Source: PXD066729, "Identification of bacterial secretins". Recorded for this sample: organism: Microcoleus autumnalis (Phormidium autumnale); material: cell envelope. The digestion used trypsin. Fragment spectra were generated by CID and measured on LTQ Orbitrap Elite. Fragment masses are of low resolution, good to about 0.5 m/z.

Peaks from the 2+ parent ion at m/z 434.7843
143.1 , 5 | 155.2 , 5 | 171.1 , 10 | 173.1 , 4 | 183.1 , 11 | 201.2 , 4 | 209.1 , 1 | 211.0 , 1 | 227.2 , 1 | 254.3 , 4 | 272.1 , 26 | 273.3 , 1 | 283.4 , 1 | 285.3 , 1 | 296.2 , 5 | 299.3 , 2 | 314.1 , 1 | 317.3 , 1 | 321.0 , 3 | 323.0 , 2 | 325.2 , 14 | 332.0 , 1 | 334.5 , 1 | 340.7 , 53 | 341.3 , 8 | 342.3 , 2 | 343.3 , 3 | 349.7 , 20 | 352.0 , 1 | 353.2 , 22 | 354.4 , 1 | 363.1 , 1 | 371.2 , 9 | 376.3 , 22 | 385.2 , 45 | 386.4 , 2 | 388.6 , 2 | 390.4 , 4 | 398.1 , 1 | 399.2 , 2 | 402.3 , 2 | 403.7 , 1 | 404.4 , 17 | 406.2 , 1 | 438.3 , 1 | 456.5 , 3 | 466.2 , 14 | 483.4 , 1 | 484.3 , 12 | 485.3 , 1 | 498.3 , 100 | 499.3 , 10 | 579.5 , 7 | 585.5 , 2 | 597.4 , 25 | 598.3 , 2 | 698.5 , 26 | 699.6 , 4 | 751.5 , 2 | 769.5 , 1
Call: GLTLVPLR
Probability: 0.60
Also possible: AVTLVLPR - 0.10; another sequence or form - 0.30
Neutral mass: 867.554 Da
Peak labels for the first candidate: a2 = 143.1 | b2 = 171.1 | b3 = 272.1 | y5++ = 299.3 | y6-H2O++ = 340.7 | y6++ = 349.7 | y3 or b4 = 385.2 | b5-H2O = 466.2 | y4 or b5 = 484.3 | y5 = 597.4 | y5 isotope = 598.3 | y6 = 698.5 | y6 isotope = 699.6